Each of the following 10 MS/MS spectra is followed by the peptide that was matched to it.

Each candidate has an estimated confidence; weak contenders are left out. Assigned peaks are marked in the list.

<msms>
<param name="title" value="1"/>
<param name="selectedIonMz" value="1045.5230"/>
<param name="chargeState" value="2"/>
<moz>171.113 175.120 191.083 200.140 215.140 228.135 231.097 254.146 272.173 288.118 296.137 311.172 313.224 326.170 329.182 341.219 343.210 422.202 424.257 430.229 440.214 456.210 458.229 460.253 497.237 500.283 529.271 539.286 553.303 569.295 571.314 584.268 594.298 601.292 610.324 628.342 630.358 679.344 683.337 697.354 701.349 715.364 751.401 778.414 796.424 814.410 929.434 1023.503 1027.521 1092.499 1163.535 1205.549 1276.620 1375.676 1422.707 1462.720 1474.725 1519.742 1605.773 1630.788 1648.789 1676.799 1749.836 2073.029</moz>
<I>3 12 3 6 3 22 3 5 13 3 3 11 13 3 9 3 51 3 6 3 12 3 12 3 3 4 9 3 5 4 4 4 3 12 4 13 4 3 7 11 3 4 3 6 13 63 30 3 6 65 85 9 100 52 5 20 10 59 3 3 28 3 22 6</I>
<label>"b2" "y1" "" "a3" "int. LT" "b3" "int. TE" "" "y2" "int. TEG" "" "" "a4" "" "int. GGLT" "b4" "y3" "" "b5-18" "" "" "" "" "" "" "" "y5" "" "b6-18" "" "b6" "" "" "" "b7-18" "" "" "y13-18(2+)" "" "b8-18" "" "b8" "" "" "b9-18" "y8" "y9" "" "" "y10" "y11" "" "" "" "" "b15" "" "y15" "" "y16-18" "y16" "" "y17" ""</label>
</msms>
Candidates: {"IGGLTEGSVLAYDGEVADAPR": "very high, 99%"}
Formula: C90H144N24O33
Share of listed intensity explained: 64%
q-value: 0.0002
Neutral mass: 2089.031 Da

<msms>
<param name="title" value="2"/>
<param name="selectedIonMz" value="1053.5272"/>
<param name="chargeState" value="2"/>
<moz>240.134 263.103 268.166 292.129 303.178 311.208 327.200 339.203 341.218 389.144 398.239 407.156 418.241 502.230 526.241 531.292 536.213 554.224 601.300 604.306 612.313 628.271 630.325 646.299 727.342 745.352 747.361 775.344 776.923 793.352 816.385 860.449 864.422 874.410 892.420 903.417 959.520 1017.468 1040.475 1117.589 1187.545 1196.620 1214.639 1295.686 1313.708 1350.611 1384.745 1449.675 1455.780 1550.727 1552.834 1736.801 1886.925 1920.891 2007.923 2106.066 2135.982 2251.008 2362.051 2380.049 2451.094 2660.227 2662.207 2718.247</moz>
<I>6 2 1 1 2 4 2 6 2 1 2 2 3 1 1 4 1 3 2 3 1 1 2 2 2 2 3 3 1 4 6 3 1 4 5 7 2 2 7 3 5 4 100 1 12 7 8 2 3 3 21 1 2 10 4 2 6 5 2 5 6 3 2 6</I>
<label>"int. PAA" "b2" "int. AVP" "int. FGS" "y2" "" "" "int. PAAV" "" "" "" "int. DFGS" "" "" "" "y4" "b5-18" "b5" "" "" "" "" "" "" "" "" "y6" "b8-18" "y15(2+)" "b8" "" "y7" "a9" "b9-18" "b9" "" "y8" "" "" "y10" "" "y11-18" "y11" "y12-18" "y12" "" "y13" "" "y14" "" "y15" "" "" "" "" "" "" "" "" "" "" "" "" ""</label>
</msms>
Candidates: {"FDFGSPAAVPGTVLTDVEQR": "very high, 99%"}
Formula: C94H144N24O31
Share of listed intensity explained: 62%
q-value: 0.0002
Neutral mass: 2105.040 Da

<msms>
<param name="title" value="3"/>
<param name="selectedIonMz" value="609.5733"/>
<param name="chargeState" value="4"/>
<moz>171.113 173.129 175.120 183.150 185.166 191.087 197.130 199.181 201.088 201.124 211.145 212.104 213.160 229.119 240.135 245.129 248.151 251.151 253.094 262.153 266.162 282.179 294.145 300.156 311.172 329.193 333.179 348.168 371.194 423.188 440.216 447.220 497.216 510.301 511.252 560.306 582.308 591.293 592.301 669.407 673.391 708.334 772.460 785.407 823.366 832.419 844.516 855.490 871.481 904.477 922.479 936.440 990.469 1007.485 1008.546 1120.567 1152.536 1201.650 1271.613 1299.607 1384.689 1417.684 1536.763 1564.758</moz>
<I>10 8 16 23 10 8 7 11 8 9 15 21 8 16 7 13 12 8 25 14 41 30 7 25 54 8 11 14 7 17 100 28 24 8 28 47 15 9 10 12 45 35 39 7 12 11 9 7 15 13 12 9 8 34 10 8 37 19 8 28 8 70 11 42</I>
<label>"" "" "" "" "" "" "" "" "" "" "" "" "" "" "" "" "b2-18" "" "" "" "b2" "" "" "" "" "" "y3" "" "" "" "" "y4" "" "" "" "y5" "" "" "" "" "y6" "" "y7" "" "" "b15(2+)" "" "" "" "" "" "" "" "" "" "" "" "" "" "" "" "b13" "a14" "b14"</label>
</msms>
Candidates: {"HKPVYAPHVDTGDFVVIINADK": "high, 90%"}
Formula: C112H171N29O32
Share of listed intensity explained: 29%
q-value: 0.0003
Neutral mass: 2434.264 Da

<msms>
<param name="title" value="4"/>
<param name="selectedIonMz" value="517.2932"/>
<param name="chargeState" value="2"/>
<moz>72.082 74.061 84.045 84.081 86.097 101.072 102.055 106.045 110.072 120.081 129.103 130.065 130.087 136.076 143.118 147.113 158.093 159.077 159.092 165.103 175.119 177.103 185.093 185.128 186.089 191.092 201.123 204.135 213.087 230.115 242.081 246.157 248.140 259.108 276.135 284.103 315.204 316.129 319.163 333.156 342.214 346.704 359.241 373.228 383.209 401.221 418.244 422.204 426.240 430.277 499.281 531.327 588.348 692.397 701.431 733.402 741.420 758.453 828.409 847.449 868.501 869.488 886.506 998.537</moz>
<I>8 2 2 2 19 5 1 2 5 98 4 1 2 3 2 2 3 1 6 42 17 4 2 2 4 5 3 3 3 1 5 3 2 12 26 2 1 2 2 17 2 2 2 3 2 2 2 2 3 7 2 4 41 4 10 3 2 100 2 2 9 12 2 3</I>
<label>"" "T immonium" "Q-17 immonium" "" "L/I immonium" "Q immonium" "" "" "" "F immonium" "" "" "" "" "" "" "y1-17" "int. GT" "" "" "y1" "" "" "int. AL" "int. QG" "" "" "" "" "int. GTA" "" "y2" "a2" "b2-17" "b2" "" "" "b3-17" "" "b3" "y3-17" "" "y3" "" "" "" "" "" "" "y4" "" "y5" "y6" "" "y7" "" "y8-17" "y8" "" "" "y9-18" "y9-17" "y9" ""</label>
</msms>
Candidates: {"FQGIGTALAR": "very high, 99%"}
Formula: C46H76N14O13
Share of listed intensity explained: 74%
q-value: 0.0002
Neutral mass: 1032.572 Da

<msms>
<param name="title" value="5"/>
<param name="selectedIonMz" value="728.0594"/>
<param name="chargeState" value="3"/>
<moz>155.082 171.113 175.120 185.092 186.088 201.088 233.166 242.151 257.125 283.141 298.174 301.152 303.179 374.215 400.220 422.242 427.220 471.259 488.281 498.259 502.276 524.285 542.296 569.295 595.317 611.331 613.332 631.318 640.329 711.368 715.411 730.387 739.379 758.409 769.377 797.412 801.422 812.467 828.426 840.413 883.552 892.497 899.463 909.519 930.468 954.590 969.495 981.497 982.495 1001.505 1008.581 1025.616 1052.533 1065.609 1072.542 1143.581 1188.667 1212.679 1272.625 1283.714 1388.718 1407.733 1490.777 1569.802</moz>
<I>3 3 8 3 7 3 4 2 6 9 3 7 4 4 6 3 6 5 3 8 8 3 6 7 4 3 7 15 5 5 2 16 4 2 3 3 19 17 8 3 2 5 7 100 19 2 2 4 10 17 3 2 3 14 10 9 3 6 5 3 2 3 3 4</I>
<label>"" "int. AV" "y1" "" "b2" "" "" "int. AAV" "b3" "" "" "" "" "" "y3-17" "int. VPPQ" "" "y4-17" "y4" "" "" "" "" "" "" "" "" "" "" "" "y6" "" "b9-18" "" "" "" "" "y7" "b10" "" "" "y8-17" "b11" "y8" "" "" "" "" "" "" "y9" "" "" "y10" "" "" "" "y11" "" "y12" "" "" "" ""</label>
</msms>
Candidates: {"ANAATSAAVAAAFGVPPQVALER": "very high, 99%"}
Formula: C96H156N28O30
Share of listed intensity explained: 44%
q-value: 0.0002
Neutral mass: 2181.156 Da

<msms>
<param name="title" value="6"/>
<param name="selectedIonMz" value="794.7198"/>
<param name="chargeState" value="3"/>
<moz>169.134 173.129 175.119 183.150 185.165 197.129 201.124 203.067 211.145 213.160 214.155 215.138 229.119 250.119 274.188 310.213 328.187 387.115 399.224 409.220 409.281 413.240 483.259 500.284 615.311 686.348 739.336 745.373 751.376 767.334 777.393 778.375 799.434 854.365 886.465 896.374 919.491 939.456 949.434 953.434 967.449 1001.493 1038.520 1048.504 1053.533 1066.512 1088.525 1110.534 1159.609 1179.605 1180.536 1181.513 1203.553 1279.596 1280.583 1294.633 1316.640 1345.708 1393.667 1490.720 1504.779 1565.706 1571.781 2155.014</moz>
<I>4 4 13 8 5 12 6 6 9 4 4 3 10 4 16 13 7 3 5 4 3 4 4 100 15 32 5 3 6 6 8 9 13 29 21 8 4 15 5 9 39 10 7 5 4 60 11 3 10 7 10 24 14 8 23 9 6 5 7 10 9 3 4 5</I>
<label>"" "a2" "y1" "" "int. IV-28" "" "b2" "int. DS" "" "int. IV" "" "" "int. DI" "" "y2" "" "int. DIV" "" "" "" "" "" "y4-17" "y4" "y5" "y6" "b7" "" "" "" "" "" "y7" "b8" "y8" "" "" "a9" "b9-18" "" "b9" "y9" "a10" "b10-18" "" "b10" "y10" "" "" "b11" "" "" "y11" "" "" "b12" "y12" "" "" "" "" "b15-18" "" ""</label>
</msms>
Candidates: {"LSGTDHQDIVLDSDSLADPEVR": "very high, 99%"}
Formula: C99H160N28O40
Share of listed intensity explained: 66%
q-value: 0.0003
Neutral mass: 2381.138 Da

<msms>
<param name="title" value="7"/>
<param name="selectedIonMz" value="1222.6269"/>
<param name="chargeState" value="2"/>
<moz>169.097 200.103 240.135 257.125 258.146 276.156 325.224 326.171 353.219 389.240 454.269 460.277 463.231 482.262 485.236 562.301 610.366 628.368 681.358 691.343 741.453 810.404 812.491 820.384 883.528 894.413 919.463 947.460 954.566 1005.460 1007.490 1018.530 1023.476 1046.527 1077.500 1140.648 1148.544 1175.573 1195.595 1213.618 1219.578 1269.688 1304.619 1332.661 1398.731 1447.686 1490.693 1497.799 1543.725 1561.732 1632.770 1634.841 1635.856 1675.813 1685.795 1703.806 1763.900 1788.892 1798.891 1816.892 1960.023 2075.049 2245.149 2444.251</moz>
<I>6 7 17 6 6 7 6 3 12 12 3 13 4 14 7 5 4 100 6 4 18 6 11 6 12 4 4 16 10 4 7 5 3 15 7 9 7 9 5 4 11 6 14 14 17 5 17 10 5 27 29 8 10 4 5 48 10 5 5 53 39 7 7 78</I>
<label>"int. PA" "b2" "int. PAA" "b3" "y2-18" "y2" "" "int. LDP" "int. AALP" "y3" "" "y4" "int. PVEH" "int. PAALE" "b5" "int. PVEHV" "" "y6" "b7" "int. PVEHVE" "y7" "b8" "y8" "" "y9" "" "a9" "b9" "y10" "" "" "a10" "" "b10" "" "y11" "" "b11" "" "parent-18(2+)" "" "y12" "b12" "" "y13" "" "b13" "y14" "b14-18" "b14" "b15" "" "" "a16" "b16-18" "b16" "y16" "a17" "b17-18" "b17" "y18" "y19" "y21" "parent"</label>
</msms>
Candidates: {"AQGLDPVEHVEEWAAALPAALEK": "very high, 99%"}
Formula: C110H170N28O35
Share of listed intensity explained: 88%
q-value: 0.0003
Neutral mass: 2443.239 Da

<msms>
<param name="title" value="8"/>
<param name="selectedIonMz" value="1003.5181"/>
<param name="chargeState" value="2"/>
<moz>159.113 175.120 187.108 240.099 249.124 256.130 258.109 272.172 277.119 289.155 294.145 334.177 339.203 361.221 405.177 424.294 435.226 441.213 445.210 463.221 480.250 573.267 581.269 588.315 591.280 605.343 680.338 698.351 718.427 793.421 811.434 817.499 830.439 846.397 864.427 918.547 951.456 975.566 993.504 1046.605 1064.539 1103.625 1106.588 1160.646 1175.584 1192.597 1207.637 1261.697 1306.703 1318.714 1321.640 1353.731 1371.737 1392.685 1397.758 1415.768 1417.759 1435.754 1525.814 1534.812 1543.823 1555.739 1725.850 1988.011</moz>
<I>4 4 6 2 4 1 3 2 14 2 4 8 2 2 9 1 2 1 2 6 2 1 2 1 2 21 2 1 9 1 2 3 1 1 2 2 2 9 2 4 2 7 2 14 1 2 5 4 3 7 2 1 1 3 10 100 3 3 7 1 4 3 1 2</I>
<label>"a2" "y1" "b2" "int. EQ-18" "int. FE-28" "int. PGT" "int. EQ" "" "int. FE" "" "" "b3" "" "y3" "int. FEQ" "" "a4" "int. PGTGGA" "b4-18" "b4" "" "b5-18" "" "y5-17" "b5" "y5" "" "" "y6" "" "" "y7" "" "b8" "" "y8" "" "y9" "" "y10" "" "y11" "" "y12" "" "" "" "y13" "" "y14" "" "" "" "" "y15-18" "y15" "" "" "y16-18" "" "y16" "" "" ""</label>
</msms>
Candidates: {"SVFEQPGTGGAGTVLPFSVR": "very high, 99%"}
Formula: C90H140N24O28
Share of listed intensity explained: 81%
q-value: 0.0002
Neutral mass: 2005.022 Da

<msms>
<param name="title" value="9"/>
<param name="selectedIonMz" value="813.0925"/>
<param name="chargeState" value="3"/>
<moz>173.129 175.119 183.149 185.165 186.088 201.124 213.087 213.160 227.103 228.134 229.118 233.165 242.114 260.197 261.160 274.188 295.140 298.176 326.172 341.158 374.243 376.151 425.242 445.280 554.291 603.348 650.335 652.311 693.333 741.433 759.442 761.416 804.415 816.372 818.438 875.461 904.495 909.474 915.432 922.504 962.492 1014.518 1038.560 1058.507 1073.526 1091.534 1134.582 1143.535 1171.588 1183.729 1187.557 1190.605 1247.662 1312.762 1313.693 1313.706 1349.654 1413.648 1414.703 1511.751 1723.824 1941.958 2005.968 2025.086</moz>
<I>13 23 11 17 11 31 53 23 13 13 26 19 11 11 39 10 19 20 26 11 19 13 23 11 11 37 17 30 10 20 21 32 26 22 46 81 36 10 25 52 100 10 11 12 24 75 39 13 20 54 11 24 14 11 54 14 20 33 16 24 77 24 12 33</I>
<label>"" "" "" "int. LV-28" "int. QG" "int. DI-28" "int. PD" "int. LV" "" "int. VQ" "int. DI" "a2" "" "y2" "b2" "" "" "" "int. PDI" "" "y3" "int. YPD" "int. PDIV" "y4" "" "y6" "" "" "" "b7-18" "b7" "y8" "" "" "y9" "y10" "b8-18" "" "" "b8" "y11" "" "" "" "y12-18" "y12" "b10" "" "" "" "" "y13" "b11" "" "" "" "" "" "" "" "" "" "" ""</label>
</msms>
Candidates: {"FLVQGTLYPDIVESGGGTGTANIK": "very high, 99%"}
Formula: C109H173N27O36
Share of listed intensity explained: 56%
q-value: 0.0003
Neutral mass: 2436.256 Da

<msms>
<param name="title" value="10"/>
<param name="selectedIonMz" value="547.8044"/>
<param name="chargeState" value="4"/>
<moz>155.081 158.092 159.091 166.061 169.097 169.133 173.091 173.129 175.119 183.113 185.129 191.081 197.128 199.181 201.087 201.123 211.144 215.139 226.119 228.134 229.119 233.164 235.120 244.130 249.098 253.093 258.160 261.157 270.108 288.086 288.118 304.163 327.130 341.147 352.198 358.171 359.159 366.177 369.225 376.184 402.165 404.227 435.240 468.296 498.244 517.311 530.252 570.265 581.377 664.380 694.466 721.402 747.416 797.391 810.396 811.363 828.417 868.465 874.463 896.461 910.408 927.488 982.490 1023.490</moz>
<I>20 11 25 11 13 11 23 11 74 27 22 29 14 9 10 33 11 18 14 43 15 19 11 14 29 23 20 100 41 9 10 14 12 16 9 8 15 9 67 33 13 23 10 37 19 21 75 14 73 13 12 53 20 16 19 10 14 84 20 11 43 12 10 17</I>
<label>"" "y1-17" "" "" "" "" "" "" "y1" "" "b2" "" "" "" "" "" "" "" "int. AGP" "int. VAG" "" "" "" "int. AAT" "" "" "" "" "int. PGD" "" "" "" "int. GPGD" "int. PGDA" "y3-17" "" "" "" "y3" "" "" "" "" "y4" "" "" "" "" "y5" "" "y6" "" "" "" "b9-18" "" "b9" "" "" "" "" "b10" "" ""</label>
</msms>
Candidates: {"IAATVGGEEVVAGPGDAIIVPPR": "high, 90%"}
Formula: C97H162N26O31
Share of listed intensity explained: 32%
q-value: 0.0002
Neutral mass: 2187.188 Da

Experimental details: Origin (species): Streptomyces rimosus subsp. rimosus. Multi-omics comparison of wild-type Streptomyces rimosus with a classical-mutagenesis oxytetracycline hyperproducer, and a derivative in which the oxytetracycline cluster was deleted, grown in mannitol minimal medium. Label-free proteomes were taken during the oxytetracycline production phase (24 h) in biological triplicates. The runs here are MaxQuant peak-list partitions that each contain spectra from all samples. Digest: trypsin. Instrument | Q Exactive HF. Fragments with a clear isotope pattern were recalculated as singly charged ions.